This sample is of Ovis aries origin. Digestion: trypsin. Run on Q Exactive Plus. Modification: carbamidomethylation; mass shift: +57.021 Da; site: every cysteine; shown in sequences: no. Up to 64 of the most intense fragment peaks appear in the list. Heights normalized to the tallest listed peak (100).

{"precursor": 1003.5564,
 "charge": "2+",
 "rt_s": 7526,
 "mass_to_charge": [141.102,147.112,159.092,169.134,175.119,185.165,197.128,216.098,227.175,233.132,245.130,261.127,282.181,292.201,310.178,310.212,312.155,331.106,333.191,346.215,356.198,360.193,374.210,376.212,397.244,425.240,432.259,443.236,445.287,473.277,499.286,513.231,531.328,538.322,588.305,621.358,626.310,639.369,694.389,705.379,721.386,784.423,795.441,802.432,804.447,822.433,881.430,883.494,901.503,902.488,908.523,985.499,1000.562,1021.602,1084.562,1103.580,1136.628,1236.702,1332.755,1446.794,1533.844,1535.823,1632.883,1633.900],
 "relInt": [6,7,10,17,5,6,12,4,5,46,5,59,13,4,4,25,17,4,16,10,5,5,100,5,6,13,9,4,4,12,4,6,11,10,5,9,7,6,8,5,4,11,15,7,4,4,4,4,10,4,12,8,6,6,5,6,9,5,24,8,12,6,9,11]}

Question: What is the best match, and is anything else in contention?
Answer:
#1 M[Oxidation]LIVSNPVDILTYVVWK 99%

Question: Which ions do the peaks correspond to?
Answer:
- y1+, 147.112
- Imm-W, 159.092
- b2-CH4SO+, 197.128
- int LI, 227.175
- a2+, 233.132
- b2+, 261.127
- b3-CH4SO+, 310.212
- int PVD, 312.155
- y2+, 333.191
- a3+, 346.215
- b3-H2O+, 356.198
- b3+, 374.210
- int PVDI, 425.240
- y3+, 432.259
- b4+, 473.277
- y4+, 531.328
- int PVDIL, 538.322
- int PVDILT, 639.369
- y5+, 694.389
- y6+, 795.441
- y7+, 908.523
- b9+, 985.499
- y8+, 1021.602
- y9+, 1136.628
- y11+, 1332.755
- y12+, 1446.794
- y14+, 1632.883
- y14+ iso1, 1633.900